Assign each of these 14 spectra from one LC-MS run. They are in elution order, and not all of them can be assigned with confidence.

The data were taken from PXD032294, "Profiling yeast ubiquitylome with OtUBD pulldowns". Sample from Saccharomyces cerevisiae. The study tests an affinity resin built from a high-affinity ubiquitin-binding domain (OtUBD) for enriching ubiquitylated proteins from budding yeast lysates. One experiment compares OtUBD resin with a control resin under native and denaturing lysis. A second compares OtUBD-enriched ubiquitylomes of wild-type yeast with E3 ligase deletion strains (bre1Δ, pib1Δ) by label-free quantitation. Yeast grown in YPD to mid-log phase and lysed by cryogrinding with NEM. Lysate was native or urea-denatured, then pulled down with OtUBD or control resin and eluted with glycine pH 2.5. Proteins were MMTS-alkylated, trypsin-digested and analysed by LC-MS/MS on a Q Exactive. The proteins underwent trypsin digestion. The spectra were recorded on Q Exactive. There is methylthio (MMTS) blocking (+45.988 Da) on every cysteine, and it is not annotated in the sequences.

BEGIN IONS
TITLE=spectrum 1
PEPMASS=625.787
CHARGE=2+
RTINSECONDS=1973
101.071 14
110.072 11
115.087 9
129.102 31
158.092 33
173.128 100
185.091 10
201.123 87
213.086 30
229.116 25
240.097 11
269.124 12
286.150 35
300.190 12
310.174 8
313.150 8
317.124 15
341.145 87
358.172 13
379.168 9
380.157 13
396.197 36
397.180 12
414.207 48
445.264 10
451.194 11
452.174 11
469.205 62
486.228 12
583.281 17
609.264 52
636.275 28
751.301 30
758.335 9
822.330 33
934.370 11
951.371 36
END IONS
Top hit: SIVEAN(deam)NNM(ox)NK [good]
Chemical formula: C49H83N15O21S | Backbone bonds with an ion: 5 of 10 | Stretches of unproven order: S1-I2, N7-K11
Labelled peaks: 636.275 [y5], 751.301 [y6], 822.330 [y7], 951.371 [y8], 201.123 [b2], 300.190 [b3], 129.102 [y1-H2O], 758.335 [y7-CH4SO], 173.128 [a2]

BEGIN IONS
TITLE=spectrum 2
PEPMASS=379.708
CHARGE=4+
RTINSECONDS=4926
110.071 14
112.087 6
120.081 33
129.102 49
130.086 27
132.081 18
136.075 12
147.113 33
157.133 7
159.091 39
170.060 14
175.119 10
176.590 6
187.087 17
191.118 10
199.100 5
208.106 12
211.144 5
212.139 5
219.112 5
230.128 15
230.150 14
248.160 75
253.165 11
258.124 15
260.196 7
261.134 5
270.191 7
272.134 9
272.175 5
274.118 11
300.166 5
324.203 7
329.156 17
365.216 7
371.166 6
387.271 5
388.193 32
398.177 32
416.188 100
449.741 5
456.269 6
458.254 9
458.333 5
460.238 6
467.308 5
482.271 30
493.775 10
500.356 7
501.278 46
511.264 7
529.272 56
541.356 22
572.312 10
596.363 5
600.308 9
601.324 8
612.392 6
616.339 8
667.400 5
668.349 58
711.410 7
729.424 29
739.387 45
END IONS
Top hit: RDGSLAWLRPDTK with an M+1 precursor [firm]
Chemical formula: C66H107N21O20 | Backbone bonds with an ion: 10 of 12 | Stretches of unproven order: R1-D2, P10-D11
Labelled peaks: 147.113 [y1], 248.160 [y2], 460.238 [y4], 616.339 [y5], 729.424 [y6], 365.216 [y6 2+], 458.254 [y7 2+], 493.775 [y8 2+], 272.134 [b2], 329.156 [b3], 416.188 [b4], 529.272 [b5], 600.308 [b6], 129.102 [y1-H2O], 130.086 [y1-NH3], 230.150 [y2-H2O], 711.410 [y6-H2O], 449.741 [y7-NH3 2+], 398.177 [b4-H2O], 511.264 [b5-H2O], 388.193 [a4], 501.278 [a5], 572.312 [a6], 230.128 [int(AW-CO)], 258.124 [int(AW)], 270.191 [int(LR)], 456.269 [int(WLR)], 482.271 [int(LRPD)], 112.087 [imm(R-NH3)], 159.091 [imm(W)]

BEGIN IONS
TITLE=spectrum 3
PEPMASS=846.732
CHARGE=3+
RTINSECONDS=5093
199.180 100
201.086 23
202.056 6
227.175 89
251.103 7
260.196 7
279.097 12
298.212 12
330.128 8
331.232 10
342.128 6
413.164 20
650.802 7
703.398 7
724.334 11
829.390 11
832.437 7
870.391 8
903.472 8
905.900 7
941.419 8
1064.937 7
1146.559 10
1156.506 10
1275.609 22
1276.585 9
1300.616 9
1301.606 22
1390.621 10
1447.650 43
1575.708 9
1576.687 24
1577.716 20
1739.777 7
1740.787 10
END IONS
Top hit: ILAEETAAYEGN(deam)ENEAEKEDALK [good]
Chemical formula: C107H168N26O45 | Backbone bonds with an ion: 15 of 22 | Stretches of unproven order: E4-T6, N14-E15, K18-D20, L22-K23
Labelled peaks: 260.196 [y2], 331.232 [y3], 703.398 [y6], 832.437 [y7], 903.472 [y8], 1146.559 [y10], 1275.609 [y11], 1390.621 [y12], 1447.650 [y13], 724.334 [y13 2+], 1576.687 [y14], 1739.777 [y15], 870.391 [y15 2+], 905.900 [y16 2+], 941.419 [y17 2+], 1156.506 [y21 2+], 227.175 [b2], 298.212 [b3], 199.180 [a2], 201.086 [int(AE)], 330.128 [int(AEE)], 1740.787 [y15 13C]

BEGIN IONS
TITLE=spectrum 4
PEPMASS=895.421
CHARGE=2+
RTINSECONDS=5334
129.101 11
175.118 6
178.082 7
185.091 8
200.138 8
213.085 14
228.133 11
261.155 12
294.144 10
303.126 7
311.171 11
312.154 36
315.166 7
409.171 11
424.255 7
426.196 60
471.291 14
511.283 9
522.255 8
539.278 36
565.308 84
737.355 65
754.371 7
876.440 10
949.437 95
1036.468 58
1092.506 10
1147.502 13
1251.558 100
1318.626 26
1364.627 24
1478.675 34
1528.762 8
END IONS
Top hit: DPVNLSQSPDGN(deam)GGLYR [firm]
Chemical formula: C75H116N22O29 | Backbone bonds with an ion: 9 of 16 | Stretches of unproven order: D1-P2, S6-Q7, P9-D10, G11-N12, G13-Y16
Labelled peaks: 175.118 [y1], 565.308 [y5], 737.355 [y7], 949.437 [y9], 1036.468 [y10], 1251.558 [y12], 1364.627 [y13], 1478.675 [y14], 213.085 [b2], 312.154 [b3], 426.196 [b4], 539.278 [b5], 754.371 [b7], 1147.502 [y11-NH3], 294.144 [b3-H2O], 409.171 [b4-NH3], 522.255 [b5-NH3], 1092.506 [b11-H2O], 185.091 [a2], 511.283 [a5], 200.138 [int(NL-CO)], 228.133 [int(NL)], 303.126 [int(SQS)], 311.171 [int(PVN)], 315.166 [int(NLS)], 424.255 [int(PVNL)]

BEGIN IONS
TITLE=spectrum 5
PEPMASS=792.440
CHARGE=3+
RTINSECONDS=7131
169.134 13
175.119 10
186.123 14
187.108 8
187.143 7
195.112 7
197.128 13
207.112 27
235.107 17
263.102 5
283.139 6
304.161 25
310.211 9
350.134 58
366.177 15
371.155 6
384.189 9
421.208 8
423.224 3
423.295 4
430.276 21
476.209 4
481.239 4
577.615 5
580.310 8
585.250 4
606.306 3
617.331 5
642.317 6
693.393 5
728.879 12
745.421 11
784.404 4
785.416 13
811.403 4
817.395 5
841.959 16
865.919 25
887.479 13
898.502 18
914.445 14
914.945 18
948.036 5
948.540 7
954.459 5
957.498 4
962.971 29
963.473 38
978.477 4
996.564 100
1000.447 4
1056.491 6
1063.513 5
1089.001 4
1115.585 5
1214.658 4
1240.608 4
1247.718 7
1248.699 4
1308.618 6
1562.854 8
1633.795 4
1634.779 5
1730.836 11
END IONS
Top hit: TN(-nh3)GKPVIIIGATNRPDSLDAALR [speculative]
Labelled peaks: 175.119 [y1], 430.276 [y4], 745.421 [y7], 957.498 [y9], 728.879 [y14 2+], 785.416 [y15 2+], 841.959 [y16 2+], 898.502 [y17 2+], 948.036 [y18 2+], 996.564 [y19 2+], 384.189 [b4], 481.239 [b5], 580.310 [b6], 693.393 [b7], 366.177 [b4-H2O], 283.139 [int(N(-nh3)GK)], 310.211 [int(PVI)], 423.295 [int(PVII)], 948.540 [y18 2+ 13C]

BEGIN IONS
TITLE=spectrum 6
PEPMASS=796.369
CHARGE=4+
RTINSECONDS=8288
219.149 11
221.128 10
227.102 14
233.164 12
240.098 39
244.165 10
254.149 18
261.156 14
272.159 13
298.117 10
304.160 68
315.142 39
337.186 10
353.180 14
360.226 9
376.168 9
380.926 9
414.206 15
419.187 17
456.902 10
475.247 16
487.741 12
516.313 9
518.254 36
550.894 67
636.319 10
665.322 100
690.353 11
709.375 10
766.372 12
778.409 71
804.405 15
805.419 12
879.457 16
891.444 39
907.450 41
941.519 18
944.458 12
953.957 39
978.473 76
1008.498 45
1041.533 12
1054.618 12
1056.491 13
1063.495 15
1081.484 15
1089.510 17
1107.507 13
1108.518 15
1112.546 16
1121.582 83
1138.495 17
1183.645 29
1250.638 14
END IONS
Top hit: DGFKEIHFFGDKTM(ox)VGGNDYEIFVDER with an M+1 precursor [good] or DGFKEIHFFGDKTM(ox)VGGN(deam)DYEIFVDER [speculative]
Chemical formula: C143H205N35O46S | Backbone bonds with an ion: 10 of 26 | Stretches of unproven order: D1-I6, F9-D19, E26-R27
Labelled peaks for the first candidate: 304.160 [y2], 419.187 [y3], 518.254 [y4], 665.322 [y5], 778.409 [y6], 907.450 [y7], 690.353 [b6], 414.206 [b7 2+], 487.741 [b8 2+], 1056.491 [b19 2+], 360.226 [int(IFV)]

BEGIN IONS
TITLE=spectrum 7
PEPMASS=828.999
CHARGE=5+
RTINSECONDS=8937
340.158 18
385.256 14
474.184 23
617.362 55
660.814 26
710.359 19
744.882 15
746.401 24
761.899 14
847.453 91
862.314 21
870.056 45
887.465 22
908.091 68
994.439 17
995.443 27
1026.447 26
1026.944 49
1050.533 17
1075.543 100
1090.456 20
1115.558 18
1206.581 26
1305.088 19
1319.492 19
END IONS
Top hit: KFIEVETPMMNVIAGGATAKPFITHHNDLDM(ox)DMYMR with an M+1 precursor [tentative] or KFIEVETPMMNVIAGGATAKPFITHHNDLDMDM(ox)YMR with an M+1 precursor [speculative] or KFIEVETPMMNVIAGGATAKPFITHHNDLDMDMYM(ox)R with an M+1 precursor [speculative]
Labelled peaks for the first candidate: 862.314 [y6], 1319.492 [y10], 1026.447 [y16 2+], 870.056 [y23 3+], 617.362 [b5], 746.401 [b6], 847.453 [b7], 1075.543 [b9], 1206.581 [b10], 660.814 [b11 2+], 710.359 [b12 2+], 994.439 [y16-CH4SO 2+], 474.184 [int(PMMN)], 1026.944 [y16 2+ 13C]

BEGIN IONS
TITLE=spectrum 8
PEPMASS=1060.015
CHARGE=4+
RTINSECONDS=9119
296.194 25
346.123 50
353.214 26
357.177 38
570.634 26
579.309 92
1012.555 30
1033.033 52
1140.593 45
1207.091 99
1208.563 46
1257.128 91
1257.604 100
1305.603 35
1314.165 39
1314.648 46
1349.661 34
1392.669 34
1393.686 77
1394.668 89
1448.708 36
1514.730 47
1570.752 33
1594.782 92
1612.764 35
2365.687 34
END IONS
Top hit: IVTEDCFLQIDQSAITGESLAVDKHYGDQTFSSSTVKR with an M+2 precursor [tentative]
Labelled peaks: 1012.555 [y9], 1140.593 [y10], 1612.764 [y14], 1257.128 [y23 2+], 1392.669 [y26 2+], 1570.752 [y29 2+], 1208.563 [b10], 1594.782 [y14-H2O], 296.194 [b3-H2O], 1305.603 [b11-H2O], 346.123 [int(TED)], 357.177 [int(QID)]

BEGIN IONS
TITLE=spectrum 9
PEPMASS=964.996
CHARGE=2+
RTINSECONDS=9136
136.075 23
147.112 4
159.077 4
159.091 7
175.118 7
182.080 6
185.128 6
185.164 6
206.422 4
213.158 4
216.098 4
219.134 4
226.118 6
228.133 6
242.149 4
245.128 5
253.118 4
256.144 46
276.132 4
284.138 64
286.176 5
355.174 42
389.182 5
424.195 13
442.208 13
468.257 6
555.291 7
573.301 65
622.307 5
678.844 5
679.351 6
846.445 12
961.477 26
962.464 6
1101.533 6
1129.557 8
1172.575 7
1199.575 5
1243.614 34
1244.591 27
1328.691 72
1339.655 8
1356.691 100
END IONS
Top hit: IATFQERDPANLPWASL [firm]
Chemical formula: C88H133N23O26 | Backbone bonds with an ion: 8 of 16 | Stretches of unproven order: I1-A2, F4-R7, P9-A10, P13-A15, S16-L17
Labelled peaks: 219.134 [y2], 573.301 [y5], 185.128 [b2], 286.176 [b3], 846.445 [b7], 961.477 [b8], 1129.557 [b10], 1243.614 [b11], 622.307 [b11 2+], 1356.691 [b12], 678.844 [b12 2+], 555.291 [y5-H2O], 1339.655 [b12-NH3], 1328.691 [a12], 159.077 [int(AS)], 228.133 [int(NL)], 256.144 [int(PW-CO)], 276.132 [int(FQ)], 284.138 [int(PW)], 355.174 [int(PWA)], 442.208 [int(PWAS)], 468.257 [int(LPWA)], 679.351 [int(PANLPW)], 159.091 [imm(W)]

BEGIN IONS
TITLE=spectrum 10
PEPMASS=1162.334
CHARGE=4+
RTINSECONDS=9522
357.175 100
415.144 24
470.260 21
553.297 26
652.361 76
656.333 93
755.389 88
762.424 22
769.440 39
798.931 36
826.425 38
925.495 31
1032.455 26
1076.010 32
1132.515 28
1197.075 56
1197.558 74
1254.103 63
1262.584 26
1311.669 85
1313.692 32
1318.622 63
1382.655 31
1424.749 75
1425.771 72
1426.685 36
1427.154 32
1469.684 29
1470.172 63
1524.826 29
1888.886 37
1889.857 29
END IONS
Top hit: NIEITVVKPDSDIVALSSEEINQYVTQIEQEKQEQQEQDK with an M+1 precursor [tentative] or NIEITVVKPDSDIVALSSEEIN(deam)QYVTQIEQEKQEQQEQDK [speculative] or NIEITVVKPDSDIVALSSEEINQ(deam)YVTQIEQEKQEQQEQDK [speculative]
Labelled peaks for the first candidate: 1032.455 [y8], 1888.886 [y15], 1076.010 [y17 2+], 1197.075 [y19 2+], 1382.655 [y22 2+], 1469.684 [y24 2+], 357.175 [b3], 470.260 [b4], 769.440 [b7], 1311.669 [b12], 656.333 [b12 2+], 1424.749 [b13], 762.424 [b14 2+], 553.297 [b5-H2O], 652.361 [b6-H2O], 415.144 [int(PDSD)]

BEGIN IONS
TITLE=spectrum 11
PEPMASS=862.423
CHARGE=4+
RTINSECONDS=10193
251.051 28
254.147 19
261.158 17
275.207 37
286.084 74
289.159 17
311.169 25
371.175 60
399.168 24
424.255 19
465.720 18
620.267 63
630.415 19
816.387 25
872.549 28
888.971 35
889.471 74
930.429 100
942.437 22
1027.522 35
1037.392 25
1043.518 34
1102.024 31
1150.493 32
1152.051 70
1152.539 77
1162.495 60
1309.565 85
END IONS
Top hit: ASGQEFPVNLVTCFEGMEESGSLKLDELIKK with an M+2 precursor [good]
Chemical formula: C150H242N36O50S3 | Backbone bonds with an ion: 8 of 30 | Stretches of unproven order: A1-F6, P7-V8, T12-E15, G16-D26, E27-I29
Labelled peaks: 275.207 [y2], 630.415 [y5], 888.971 [y16 2+], 1152.051 [y20 2+], 620.267 [b6], 816.387 [b8], 930.429 [b9], 1043.518 [b10], 311.169 [int(PVN)], 424.255 [int(PVNL)], 889.471 [y16 2+ 13C]

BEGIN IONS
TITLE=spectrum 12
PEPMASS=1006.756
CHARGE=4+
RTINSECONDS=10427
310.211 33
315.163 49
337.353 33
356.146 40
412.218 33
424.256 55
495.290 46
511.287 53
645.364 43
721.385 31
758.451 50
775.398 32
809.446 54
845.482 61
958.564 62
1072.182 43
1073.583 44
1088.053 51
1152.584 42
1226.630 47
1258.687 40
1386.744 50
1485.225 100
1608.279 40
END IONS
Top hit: LSNPVLNAPFPEEYFEGLTEEMKEALDLSIENVRK with an M+2 precursor [good]
Chemical formula: C180H281N43O59S | Backbone bonds with an ion: 13 of 34 | Stretches of unproven order: L1-N3, L6-A8, P9-F10, P11-F15, G17-K23, E24-L26, E31-K35
Labelled peaks: 645.364 [y5], 758.451 [y6], 845.482 [y7], 958.564 [y8], 1073.583 [y9], 1386.744 [y12], 1088.053 [y19 2+], 1152.584 [y20 2+], 1485.225 [y25 2+], 315.163 [b3], 412.218 [b4], 511.287 [b5], 809.446 [b8], 721.385 [b7-NH3], 310.211 [int(PVL)], 356.146 [int(PEE)], 424.256 [int(NPVL)], 495.290 [int(PVLNA)]

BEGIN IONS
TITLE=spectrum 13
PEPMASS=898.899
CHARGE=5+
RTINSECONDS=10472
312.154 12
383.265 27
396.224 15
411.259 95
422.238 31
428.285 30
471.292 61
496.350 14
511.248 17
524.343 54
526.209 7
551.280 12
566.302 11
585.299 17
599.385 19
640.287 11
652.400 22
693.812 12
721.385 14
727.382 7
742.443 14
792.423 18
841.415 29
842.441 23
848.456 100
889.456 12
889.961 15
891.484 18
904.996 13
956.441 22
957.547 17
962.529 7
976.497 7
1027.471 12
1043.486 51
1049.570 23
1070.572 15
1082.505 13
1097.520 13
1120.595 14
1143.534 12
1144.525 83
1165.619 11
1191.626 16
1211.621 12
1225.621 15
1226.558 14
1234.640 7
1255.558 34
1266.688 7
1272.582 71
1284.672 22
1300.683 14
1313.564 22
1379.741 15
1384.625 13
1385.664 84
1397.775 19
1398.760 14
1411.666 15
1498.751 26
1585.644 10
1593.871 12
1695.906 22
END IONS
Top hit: ITTIEEIFLHSLPVKEFQIIDTLLPGLQDEVMNIKPVQK with an M+1 precursor [tentative]
Labelled peaks: 471.292 [y4], 599.385 [y5], 957.547 [y8], 1300.683 [y11], 1695.906 [y15], 848.456 [y15 2+], 904.996 [y16 2+], 1284.672 [b11], 1397.775 [b12], 1593.871 [b14], 411.259 [b4-H2O], 1266.688 [b11-H2O], 1379.741 [b12-H2O], 396.224 [int(PGLQ)], 511.248 [int(PGLQD)], 640.287 [int(PGLQDE)]

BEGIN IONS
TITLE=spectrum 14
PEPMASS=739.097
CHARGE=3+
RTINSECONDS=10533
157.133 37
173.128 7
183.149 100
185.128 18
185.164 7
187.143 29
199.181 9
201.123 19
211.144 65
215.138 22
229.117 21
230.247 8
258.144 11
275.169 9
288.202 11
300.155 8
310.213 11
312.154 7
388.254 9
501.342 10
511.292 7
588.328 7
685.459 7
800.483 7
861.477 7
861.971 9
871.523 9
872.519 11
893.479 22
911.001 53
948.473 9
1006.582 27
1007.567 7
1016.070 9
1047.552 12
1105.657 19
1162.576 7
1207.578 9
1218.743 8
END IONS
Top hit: no reliable match